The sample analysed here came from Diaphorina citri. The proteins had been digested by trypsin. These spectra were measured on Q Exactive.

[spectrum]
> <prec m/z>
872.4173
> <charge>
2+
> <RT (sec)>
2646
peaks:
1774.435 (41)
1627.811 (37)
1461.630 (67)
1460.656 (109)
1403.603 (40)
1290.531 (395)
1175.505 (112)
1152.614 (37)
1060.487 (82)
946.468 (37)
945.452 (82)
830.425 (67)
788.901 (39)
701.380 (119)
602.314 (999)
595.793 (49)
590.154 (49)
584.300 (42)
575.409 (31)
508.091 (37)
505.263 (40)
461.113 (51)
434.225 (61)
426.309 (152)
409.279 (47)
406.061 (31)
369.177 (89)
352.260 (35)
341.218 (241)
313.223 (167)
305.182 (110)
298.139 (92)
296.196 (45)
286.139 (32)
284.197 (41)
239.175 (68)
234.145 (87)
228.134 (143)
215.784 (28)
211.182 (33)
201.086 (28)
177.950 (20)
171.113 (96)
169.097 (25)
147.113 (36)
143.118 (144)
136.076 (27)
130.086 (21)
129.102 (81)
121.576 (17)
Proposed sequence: LGLGIDDDDEVPAEASK, very strong, 99%
Mods: none; Precursor error: -0.6 ppm; Intensity explained: 76%; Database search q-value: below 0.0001; From protein: Heat shock protein 83 (LOC103508055, A0A1S3CZA5); Observed mass: 1742.820 Da
Labelled peaks: {"129.102": "y1-H2O", "130.086": "y1-NH3", "143.118": "a2", "147.113": "y1", "169.097": "internal-PA", "171.113": "b2", "201.086": "internal-AE", "228.134": "internal-GLG", "234.145": "y2", "284.197": "b3", "286.139": "internal-GID", "298.139": "internal-PAE", "305.182": "y3", "313.223": "a4", "341.218": "b4", "369.177": "internal-PAEA", "434.225": "y4", "461.113": "internal-DDDD", "505.263": "y5", "584.300": "y6-H2O", "602.314": "y6", "701.380": "y7", "830.425": "y8", "945.452": "y9", "1060.487": "y10", "1175.505": "y11", "1290.531": "y12"}